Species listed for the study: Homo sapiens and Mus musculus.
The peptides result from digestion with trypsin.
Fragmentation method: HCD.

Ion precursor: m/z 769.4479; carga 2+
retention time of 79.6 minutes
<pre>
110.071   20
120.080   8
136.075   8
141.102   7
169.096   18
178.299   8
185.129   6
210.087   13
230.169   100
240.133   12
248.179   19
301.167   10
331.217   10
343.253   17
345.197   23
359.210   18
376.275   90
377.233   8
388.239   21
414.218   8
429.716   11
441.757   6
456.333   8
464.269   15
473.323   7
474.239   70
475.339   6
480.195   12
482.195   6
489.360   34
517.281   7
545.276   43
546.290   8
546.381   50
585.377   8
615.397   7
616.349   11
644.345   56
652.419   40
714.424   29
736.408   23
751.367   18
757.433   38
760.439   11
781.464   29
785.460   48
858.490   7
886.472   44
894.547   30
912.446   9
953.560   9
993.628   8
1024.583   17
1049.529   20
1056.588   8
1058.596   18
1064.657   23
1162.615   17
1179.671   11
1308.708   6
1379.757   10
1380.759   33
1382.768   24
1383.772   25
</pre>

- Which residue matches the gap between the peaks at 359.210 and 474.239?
  They sit 115.029 apart, and that matches aspartate (D) (residue mass 115.027).

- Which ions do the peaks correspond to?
  376.275 y1 +K(tmt), 489.360 y2 +L, 652.419 y3 +Y, 781.464 y4 +E, 894.547 y5 +L, 993.628 y6 +V, 1064.657 y7 +A, 1179.671 y8 +D, 359.210 b1 +(tmt)-E, 474.239 b2 +D, 545.276 b3 +A, 644.345 b4 +V, 757.433 b5 +L, 886.472 b6 +E, 1049.529 b7 +Y, 1162.615 b8 +L, 331.217 a1, 517.281 a3, 616.349 a4, 760.439 p-H2O^2, 136.075 imm(Y), 230.169 intact tag

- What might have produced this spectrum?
  (tmt)-EDAVLEYLK(tmt)
Conf.: very high
Lower-ranked matches: none found

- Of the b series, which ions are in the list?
  b1, b2, b3, b4, b5, b6, b7 and b8.